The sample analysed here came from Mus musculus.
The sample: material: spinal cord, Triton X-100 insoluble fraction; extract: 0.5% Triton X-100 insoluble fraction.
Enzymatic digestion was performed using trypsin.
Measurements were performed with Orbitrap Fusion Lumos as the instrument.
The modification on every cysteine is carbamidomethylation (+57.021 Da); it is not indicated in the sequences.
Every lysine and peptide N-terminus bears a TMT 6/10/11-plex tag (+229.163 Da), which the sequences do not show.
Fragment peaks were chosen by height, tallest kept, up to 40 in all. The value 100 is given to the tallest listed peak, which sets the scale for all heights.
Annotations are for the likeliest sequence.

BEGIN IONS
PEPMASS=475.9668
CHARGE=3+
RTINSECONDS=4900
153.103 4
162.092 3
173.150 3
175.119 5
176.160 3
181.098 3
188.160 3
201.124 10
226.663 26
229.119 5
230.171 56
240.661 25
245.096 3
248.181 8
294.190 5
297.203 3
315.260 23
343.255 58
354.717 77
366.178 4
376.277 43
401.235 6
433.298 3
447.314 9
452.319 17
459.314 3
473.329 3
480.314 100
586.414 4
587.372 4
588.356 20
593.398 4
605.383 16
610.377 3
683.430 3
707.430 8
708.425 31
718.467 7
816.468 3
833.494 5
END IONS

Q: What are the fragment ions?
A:
- 376.277: y1
- 605.383: y3
- 718.467: y4
- 833.494: y5
- 343.255: b1
- 480.314: b2
- 240.661: b2^2
- 593.398: b3
- 297.203: b3^2
- 708.425: b4
- 354.717: b4^2
- 459.314: y2-18
- 587.372: y3-18
- 588.356: y3-17
- 294.190: y3-18^2
- 816.468: y5-17
- 315.260: a1
- 452.319: a2
- 201.124: internal ID-28
- 229.119: internal ID
- 366.178: internal HID
- 230.171: cleaved tag

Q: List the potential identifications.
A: IHIDLQTK, near certain

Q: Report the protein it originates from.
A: N-acyl-phosphatidylethanolamine-hydrolyzing phospholipase D (Napepld, Q8BH82), residues 330 to 337.